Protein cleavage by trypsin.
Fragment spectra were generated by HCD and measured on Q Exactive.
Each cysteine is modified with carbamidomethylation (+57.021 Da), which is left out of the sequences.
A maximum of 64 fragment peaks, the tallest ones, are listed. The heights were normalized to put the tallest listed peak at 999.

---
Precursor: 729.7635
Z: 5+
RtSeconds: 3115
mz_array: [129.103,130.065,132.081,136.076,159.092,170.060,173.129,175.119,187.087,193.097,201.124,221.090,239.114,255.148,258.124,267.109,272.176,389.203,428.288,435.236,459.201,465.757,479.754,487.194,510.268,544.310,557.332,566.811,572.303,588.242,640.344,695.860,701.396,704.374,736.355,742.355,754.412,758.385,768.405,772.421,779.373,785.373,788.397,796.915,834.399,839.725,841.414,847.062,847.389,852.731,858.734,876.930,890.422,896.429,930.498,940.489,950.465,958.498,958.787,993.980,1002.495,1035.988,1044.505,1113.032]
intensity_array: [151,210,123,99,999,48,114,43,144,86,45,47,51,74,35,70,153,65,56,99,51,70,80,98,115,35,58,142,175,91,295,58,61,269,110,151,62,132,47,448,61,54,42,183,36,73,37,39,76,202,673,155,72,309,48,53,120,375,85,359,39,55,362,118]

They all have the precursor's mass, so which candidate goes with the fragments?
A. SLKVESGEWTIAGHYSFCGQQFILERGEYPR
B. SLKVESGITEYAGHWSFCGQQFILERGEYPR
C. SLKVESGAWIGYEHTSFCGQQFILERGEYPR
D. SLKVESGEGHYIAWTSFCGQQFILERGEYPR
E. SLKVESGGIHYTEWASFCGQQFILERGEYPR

C (SLKVESGAWIGYEHTSFCGQQFILERGEYPR). Per candidate, the matched b and y ions number 17 for A, 17 for B, 26 for C, 19 for D and 17 for E.

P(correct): 0.99
Fragment assignments:
ion	m/z
immonium Y	136.08
immonium W	159.09
a2	173.13
y1	175.12
b2	201.12
int(HT)	239.11
y2-17	255.15
int(AW)	258.12
int(EH)	267.11
y2	272.18
y6(2+)	389.20
b4	428.29
y3	435.24
b9(2+)	479.75
int(GYEH)	487.19
y8(2+)	510.27
b5	557.33
y9(2+)	566.81
y10(2+)	640.34
y11-17(2+)	695.86
y11(2+)	704.37
y18(3+)	742.36
b8-18	754.41
y12(2+)	768.41
b8	772.42
y19(3+)	785.37
y13-17(2+)	788.40
y13(2+)	796.92
y20(3+)	839.73
y21(3+)	858.73
y14(2+)	876.93
y22(3+)	896.43
b9-18	940.49
y15(2+)	950.47
b9	958.50
y16(2+)	993.98
y8-17	1002.50
y17-17(2+)	1035.99
y17(2+)	1044.51
y18(2+)	1113.03